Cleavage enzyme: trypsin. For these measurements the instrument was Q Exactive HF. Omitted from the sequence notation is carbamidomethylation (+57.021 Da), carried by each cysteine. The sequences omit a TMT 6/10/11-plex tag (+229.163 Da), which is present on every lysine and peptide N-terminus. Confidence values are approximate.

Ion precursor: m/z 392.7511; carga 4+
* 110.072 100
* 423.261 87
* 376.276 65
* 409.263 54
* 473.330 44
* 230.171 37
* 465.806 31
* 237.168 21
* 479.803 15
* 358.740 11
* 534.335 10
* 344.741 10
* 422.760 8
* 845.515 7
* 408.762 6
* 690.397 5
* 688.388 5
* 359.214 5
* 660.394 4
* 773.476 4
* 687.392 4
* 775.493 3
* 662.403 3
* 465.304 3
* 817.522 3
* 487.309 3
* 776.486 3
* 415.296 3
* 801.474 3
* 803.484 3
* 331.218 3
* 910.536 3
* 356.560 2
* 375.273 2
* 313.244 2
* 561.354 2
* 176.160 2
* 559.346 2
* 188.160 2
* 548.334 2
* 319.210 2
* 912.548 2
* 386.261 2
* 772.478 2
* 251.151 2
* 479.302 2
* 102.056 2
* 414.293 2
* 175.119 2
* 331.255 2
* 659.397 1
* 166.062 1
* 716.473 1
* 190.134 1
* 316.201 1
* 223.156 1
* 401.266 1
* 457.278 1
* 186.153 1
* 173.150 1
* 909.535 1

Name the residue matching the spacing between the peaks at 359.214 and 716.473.
A difference of 357.259 is observed; it matches lysine (K) with a TMT 6/10/11-plex tag, residue mass 357.258.

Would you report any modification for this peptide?
No, nothing to report.

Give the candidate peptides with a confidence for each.
EKELHPK
Confidence in the match: almost certain
Close rivals: none found

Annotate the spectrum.
102.06 is E immonium, 110.07 is H immonium, 223.16 is int. LH-CO, 230.17 is whole tag, 237.17 is y2++, 251.15 is int. LH, 331.22 is a1, 358.74 is b2++, 359.21 is b1, 376.28 is y1, 423.26 is b3++, 473.33 is y2, 479.80 is b4++, 487.31 is int. KE, 548.33 is b5++, 716.47 is b2, 817.52 is a3, 845.52 is b3

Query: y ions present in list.
y1 and y2.

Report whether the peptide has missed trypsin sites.
1 found, after K2.

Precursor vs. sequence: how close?
The theoretical value, m/z 392.7498, yields a relative error of +3.2 ppm.